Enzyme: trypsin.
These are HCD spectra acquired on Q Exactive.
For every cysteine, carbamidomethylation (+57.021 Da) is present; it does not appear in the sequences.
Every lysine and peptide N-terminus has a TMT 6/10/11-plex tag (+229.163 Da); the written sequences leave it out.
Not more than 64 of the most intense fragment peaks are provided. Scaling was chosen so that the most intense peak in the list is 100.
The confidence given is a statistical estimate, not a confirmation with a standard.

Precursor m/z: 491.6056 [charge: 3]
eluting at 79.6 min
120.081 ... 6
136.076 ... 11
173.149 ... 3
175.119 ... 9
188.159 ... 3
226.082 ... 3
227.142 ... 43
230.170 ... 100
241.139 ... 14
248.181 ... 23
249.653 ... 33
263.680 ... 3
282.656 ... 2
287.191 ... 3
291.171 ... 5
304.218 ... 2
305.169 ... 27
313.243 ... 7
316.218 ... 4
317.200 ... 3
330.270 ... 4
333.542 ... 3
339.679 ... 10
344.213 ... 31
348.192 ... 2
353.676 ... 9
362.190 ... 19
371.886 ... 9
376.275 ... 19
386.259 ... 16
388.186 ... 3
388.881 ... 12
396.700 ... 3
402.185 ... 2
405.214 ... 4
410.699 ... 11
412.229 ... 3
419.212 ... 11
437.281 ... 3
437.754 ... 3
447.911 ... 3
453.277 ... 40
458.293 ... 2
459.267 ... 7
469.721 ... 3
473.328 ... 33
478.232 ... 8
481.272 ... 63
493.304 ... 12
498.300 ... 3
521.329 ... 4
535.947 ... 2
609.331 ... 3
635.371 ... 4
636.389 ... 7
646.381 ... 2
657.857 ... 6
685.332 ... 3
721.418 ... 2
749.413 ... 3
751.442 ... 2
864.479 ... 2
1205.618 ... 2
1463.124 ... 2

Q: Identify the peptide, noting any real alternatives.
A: GGHQNNYKP
Reliability: 99%
Alternatives: none found

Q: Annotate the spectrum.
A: 230.170 [tag ion]; 481.272 [b_3]; 453.277 [a_3]; 473.328 [y_2]; 344.213 [b_2]; 305.169 [b_4^2]; 362.190 [b_5^2]; 241.139 [b_3^2]; 410.699 [b_6-NH3^2]; 136.076 [Y immonium]; 419.212 [b_6^2]; 353.676 [b_5-NH3^2]; 636.389 [y_3]; 635.371 [NYK internal]; 316.218 [a_2]; 521.329 [YK internal]; 287.191 [b_1]; 609.331 [b_4]; 749.413 [NNYK internal]; 864.479 [y_5]

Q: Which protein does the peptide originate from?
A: Heterogeneous nuclear ribonucleoprotein A/B (HNRNPAB, Q99729), residues 323 to 331.